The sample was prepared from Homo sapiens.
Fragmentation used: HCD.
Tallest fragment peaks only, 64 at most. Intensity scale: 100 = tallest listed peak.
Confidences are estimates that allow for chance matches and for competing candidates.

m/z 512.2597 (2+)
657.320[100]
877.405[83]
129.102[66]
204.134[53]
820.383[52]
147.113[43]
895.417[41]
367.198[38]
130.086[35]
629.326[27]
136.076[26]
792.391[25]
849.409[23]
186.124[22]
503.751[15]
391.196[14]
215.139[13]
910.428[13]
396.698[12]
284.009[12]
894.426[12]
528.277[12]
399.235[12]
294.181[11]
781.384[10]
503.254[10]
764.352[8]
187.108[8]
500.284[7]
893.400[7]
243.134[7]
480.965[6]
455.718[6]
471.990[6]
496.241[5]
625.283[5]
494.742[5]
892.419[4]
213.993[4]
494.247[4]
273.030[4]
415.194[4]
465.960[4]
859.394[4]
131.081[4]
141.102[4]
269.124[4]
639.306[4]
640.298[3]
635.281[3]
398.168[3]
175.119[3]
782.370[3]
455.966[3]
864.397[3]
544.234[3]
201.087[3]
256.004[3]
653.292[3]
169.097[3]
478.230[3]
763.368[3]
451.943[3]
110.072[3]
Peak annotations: 147.113: y1 +K | 204.134: y2 +G | 367.198: y3 +Y | 496.241: y4 +E | 625.283: y5 +E | 781.384: y6 +R | 391.196: y6++ | 910.428: y7 +E | 455.718: y7++ | 243.134: b2 +LE | 399.235: b3 +R | 528.277: b4 +E | 657.320: b5 +E | 820.383: b6 +Y | 877.405: b7 +G | 129.102: y1-H2O | 130.086: y1-NH3 | 186.124: y2-H2O | 187.108: y2-NH3 | 478.230: y4-H2O | 763.368: y6-H2O | 764.352: y6-NH3 | 892.419: y7-H2O | 893.400: y7-NH3 | 639.306: b5-H2O | 640.298: b5-NH3 | 859.394: b7-H2O | 215.139: a2 | 500.284: a4 | 629.326: a5 | 792.391: a6 | 849.409: a7 | 503.254: precursor-H2O++ | 503.751: precursor-NH3++ | 415.194: internal ERE | 544.234: internal EREE | 136.076: Y immonium
Leading candidate: LEREEYGK (very likely, 90%) or IEREEYGK (long shot, 10%)
These differ only by I and L, which have the same mass.
Mods: none; Elemental formula: C44H70N12O16; Precursor error: +1.5 ppm; Intensity explained: 82%; Observed mass: 1022.505 Da; Order not fixed by the main ion series: none